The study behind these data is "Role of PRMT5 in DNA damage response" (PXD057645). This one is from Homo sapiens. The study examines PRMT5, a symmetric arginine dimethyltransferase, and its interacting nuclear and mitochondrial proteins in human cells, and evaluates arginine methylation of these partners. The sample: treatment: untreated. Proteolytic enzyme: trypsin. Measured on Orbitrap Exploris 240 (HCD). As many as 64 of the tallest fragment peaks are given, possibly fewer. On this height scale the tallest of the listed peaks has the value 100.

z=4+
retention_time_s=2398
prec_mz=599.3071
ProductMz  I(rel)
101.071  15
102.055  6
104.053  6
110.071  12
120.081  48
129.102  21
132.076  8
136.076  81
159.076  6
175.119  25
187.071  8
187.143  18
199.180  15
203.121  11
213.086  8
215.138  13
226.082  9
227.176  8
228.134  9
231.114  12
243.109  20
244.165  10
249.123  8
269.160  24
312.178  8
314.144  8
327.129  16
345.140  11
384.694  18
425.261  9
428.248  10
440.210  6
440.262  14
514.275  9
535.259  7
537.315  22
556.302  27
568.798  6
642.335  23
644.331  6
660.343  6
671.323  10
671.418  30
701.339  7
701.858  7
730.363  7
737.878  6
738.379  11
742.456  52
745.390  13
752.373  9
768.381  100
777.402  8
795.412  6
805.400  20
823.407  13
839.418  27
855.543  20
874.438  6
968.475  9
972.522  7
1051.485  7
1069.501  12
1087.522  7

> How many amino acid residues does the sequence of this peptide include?
The peptide is 19 residues long.

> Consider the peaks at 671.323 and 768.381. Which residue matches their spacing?
The residue matching the gap of 97.058 is proline (P), residue mass 97.053.

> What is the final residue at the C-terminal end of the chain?
R (arginine).

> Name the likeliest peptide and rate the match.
{"EFVRQYYTLLNQAPDMLHR": 0.99}

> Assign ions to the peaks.
101.071 Q immonium | 102.055 a1 | 104.053 M immonium | 110.071 H immonium | 120.081 F immonium | 136.076 Y immonium | 175.119 y1 | 187.143 int TL-28 | 199.180 int LL-28 | 213.086 int PD | 215.138 int TL | 227.176 int LL | 228.134 int LN | 243.109 int NQ | 249.123 a2 | 312.178 y2 | 314.144 int NQA | 384.694 y6^2 | 425.261 y3 | 514.275 b4-18 | 535.259 b8-18^2 | 556.302 y4 | 642.335 b5-18 | 660.343 b5 | 671.323 y5 | 768.381 y6 | 777.402 y13-18^2 | 795.412 a6 | 805.400 b6-18 | 823.407 b6 | 839.418 y7 | 1069.501 b8-18 | 1087.522 b8

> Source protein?
Ras GTPase-activating protein-binding protein 1 (G3BP1, Q13283), residues 14 to 32.

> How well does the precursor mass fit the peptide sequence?
Using the theoretical m/z of 599.3060, one obtains an error of +1.8 ppm.

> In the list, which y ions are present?
y1, y2, y3, y4, y5, y6 and y7.

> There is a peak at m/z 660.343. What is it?
Ion: b5. m/z: 660.343. Corresponds to the first 5 residues (EFVRQ), charge 1+.